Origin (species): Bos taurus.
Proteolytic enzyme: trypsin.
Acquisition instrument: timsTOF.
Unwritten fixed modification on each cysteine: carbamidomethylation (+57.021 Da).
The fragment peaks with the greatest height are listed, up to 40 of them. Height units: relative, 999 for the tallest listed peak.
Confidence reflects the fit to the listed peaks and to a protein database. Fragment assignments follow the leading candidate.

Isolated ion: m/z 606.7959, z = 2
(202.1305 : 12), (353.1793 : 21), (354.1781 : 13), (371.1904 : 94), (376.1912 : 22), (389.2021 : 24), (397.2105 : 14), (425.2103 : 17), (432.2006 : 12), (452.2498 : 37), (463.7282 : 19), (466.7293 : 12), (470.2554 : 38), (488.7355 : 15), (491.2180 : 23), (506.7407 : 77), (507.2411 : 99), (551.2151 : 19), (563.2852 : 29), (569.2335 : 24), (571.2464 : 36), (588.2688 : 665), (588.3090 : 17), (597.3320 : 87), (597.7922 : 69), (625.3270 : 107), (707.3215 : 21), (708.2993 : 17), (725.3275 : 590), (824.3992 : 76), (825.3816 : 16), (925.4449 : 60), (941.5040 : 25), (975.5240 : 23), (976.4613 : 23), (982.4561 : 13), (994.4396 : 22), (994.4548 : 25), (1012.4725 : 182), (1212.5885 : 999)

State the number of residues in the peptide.
The peptide is 11 residues long.

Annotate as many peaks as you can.
b4-H2O 371.1904
y3 376.1912
b4 389.2021
int. STVH 425.2103
b5-H2O 470.2554
y4 491.2180
y9 2+ 506.7407
y10 2+ 563.2852
y5-NH3 571.2464
y5 588.2688
a6 597.3320
p-H2O 2+ 597.7922
b6 625.3270
y6-H2O 707.3215
y6-NH3 708.2993
y6 725.3275
y7 824.3992
y8 925.4449
y9-H2O 994.4548
y9 1012.4725
p 1212.5885

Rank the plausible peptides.
SLSTVHPDNSR (99%)

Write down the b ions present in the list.
b4 and b6.

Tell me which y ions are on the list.
y3, y4, y5, y6, y7, y8, y9 and y10.